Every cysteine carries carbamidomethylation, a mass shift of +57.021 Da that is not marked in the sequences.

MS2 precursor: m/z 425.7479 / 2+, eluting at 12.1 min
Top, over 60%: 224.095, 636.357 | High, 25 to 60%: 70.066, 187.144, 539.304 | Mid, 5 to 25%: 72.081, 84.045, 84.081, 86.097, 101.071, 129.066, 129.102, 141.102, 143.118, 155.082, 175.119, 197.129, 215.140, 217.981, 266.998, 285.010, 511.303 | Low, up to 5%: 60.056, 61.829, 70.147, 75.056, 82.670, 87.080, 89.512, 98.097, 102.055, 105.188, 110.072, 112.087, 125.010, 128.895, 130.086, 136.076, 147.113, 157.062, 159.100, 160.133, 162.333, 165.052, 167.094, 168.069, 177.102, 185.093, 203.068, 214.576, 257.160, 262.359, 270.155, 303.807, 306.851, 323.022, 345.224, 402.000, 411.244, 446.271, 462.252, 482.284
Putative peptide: TLPGAHVR
Match confidence: probable, 95%
Matched intensity: 52%
Bond coverage: 5 of 7
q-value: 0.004
Source protein: Collagen alpha-6(VI) chain (Col6a6, Q8C6K9)
Taxon: Mus musculus
Precursor neutral mass: 849.481 Da
Annotated peaks:
y6: 636.357
a2: 187.144
P immonium: 70.066
y5: 539.304
y1: 175.119
L/I immonium: 86.097
internal GA-CO: 101.071
b2: 215.140
b2-H2O: 197.129
V immonium: 72.081
internal GA: 129.066
internal PG: 155.082
y5^2: 270.155
y3: 411.244
y2-NH3: 257.160
y4: 482.284
H immonium: 110.072
R-NH3 immonium: 112.087

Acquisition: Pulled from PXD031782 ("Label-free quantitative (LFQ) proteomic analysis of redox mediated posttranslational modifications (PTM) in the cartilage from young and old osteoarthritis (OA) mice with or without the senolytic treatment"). The sample material stems from Mus musculus. Conditions of this sample: strain: C57BL/6; material: knee joint cartilage; health: osteoarthritis (anterior cruciate ligament transection). enzyme=trypsin. Measurements were performed with Q Exactive HF as the instrument.